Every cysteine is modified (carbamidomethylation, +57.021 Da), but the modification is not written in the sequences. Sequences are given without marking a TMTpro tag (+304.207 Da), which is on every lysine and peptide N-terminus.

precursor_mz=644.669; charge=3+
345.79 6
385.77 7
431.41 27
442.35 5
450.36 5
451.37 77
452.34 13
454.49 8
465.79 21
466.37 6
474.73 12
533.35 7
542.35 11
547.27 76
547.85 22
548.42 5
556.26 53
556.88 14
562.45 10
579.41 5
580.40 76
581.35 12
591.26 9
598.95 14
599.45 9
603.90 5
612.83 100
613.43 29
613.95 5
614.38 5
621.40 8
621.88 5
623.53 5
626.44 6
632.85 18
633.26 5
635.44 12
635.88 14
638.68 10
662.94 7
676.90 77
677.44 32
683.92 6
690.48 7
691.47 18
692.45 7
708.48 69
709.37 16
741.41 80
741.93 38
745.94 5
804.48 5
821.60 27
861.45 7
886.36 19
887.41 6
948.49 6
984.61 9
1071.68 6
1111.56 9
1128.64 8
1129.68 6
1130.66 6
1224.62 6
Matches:
1) HCCVSYLQEK, probability 99%
Mods: only the fixed ones
Elemental formula: C71[13C]14H136N18[15N]4O24S2
Calculated mass: 1930.9890 Da
Explained intensity: 70%
Peaks accounted for: 612.83 b7++, 741.41 b9++, 451.37 y1, 676.90 b8++, 547.27 b6-H2O++, 580.40 y2, 708.48 y3, 556.26 b6++, 431.41 b4++, 821.60 y4, 465.79 b5-H2O++, 691.47 y3-NH3, 709.37 y3 M+1, 452.34 y1 M+1, 581.35 y2 M+1, 474.73 b5++, 562.45 y2-H2O, 638.68 precursor-H2O+++, 1111.56 b6, 984.61 y5, 690.48 y3-H2O, 861.45 b4, 692.45 y3-NH3 M+1, 1224.62 b7, 1071.68 y6, 948.49 b5, 603.90 b7-H2O++, 745.94 y9++, 804.48 y4-NH3, 442.35 b1

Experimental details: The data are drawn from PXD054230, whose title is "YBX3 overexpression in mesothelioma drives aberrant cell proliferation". Origin (species): Homo sapiens. The peptides result from digestion with trypsin. Precursors were fragmented using CID; instrument: Orbitrap Fusion Lumos. MS2 resolution: low (0.5 m/z tolerance).